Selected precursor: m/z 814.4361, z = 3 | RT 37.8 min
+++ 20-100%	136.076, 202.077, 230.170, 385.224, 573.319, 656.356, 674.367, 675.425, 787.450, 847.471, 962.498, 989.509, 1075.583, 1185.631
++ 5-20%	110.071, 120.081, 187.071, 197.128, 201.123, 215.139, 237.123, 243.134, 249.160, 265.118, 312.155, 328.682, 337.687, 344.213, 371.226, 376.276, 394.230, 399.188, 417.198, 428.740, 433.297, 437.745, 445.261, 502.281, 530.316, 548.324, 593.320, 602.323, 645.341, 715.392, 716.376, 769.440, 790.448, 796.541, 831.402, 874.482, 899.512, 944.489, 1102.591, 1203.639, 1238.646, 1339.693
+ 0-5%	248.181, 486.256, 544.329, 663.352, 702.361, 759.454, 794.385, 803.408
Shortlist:
* (tmt)-NTGATISDITYLDGDK(tmt)GEL (45%)
* (tmt)-NTGATLSDITYLDGDK(tmt)GEL (45%)
Observed mass: 2440.286 Da
Identified fragments under the best match:
b8 989.509
imm(Y) 136.076
b5 674.367
y7 962.498
y6 847.471
cleaved tag 230.170
b6 787.450
y8 1075.583
b10-H2O 1185.631
b4 573.319
y4 675.425
b5-H2O 656.356
b7 874.482
int TY-CO 237.123
y9 1238.646
b9 1102.591
int TI-H2O 197.128
y7-H2O 944.489
b10 1203.639
y10 1339.693
int IS 201.123
int TY 265.118
int DGDK(tmt) 645.341
b6-H2O 769.440
b3 502.281
y5 790.448
int TI 215.139
int TISD 417.198
b2 445.261
int GE 187.071
b1 344.213
int GDK(tmt) 530.316
y2-H2O 243.134
a6 759.454
int K(tmt)GE 544.329

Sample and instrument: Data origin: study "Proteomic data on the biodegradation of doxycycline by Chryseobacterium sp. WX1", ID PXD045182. This one is from Chryseobacterium sp. P567. The sample: strain: WX1; material: cells; time: 24 h; medium: doxycycline degradation medium. Proteins were proteolysed with trypsin. MS instrument: Orbitrap Exploris 480 | fragmentation: HCD.